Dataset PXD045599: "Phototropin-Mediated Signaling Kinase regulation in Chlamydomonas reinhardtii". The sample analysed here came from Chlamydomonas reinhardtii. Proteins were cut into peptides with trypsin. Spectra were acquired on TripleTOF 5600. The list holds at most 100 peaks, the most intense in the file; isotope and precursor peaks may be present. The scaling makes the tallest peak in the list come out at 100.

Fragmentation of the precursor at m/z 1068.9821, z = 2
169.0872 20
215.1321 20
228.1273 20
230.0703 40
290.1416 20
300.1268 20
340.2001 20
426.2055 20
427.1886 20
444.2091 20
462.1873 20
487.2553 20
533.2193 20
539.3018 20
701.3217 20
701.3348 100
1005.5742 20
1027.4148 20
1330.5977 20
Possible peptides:
1) DNLTLWTSDM(+15.99)QDPAAGDDR | 0.60
Observed mass: 2135.950 Da
Ions assigned: 290.1416 y2, 426.2055 b4-H2O, 427.1886 b4-NH3, 444.2091 b4, 462.1873 y4, 701.3217 y7